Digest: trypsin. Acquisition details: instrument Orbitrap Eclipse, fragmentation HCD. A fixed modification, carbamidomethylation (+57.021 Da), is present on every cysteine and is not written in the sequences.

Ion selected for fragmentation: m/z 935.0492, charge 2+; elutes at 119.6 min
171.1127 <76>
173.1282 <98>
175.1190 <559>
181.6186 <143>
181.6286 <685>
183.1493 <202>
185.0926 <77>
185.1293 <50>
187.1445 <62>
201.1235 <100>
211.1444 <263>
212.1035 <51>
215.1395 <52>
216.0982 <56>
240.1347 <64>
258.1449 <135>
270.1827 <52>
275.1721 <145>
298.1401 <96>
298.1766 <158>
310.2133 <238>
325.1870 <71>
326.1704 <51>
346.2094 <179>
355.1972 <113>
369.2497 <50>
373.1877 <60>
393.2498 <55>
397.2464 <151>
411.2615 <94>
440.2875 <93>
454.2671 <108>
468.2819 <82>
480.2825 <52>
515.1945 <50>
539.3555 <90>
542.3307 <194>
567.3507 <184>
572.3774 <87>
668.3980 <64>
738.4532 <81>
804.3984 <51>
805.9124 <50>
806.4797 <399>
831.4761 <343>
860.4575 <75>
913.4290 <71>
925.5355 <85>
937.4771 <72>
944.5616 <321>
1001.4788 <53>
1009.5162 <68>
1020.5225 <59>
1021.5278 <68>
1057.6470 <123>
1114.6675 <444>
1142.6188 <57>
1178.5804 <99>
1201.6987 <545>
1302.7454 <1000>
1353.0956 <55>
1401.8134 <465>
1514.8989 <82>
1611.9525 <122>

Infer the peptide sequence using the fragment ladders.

Since the precursor at m/z 935.0492 has charge 2+, its neutral mass is 1868.084 Da.

Series: y; read from: C-terminus; start: water plus a proton (19.018):
y ion 275.1721: +256.1543 = a gap (could be K + Q, in either order)
y ion 346.2094: +71.0373 = A
y ion 572.3774: +226.1680 = a gap consistent with L/I + L/I
y ion 831.4761: +259.0987 = a gap (could be C(+57.02) + V, or M + Q, in either order)
y ion 944.5616: +113.0855 = L/I
y ion 1057.6470: +113.0854 = L/I
y ion 1114.6675: +57.0205 = G
y ion 1201.6987: +87.0312 = S
y ion 1302.7454: +101.0467 = T
y ion 1401.8134: +99.0680 = V
y ion 1514.8989: +113.0855 = L/I
y ion 1611.9525: +97.0536 = P
Interval from the last y ion to the full peptide (MH+): 257.14 = a gap (could be E + K, or R + T, in either order)

b series, N-terminal residue first, counted from a proton (1.007):
b2 171.1127: +170.1054 = a gap (could be A + V, or G + L/I, in either order)
b3 258.1449: +87.0322 = S
b4 355.1972: +97.0523 = P
b5 468.2819: +113.0847 = L/I
b6 567.3507: +99.0688 = V
b7 668.3980: +101.0473 = T
b ion 925.5355: +257.1375 = a gap (could be E + K, or R + T, in either order)

These steps get as far as <170.1054>SPLVTSGLL<259.0987><226.1680>A<256.1543>, leaving the gaps open. Mass does not tell L from I, so L stands for either.

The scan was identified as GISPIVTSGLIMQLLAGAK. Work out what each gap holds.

GI accounts for the 170.1054 gap (calc. 170.106).
MQ accounts for the 259.0987 gap (calc. 259.099).
LL accounts for the 226.1680 gap (calc. 226.168).
GAK accounts for the 256.1543 gap (calc. 256.154).
Total: 1868.081 Da calculated, 1868.084 Da from the precursor.

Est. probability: 0.99
Marked peaks: 1302.7454: y13, 1201.6987: y12, 1401.8134: y14, 1114.6675: y11, 806.4797: y16++, 831.4761: y8, 944.5616: y9, 211.1444: PI internal, 310.2133: PIV internal, 183.1493: PI-CO internal, 567.3507: b6, 346.2094: y4, 298.1766: ISP internal, 397.2464: SPIV internal, 275.1721: y3, 258.1449: b3, 1057.6470: y10, 1611.9525: y16, 355.1972: b4, 201.1235: y2-NH3, 411.2615: ISPI internal, 440.2875: a5, 539.3555: a6, 572.3774: y6, 925.5355: b10, 468.2819: b5, 1514.8989: y15, 185.0926: SP internal, 171.1127: b2, 240.1347: b3-H2O, 668.3980: b7, 373.1877: IMQ internal, 185.1293: LA internal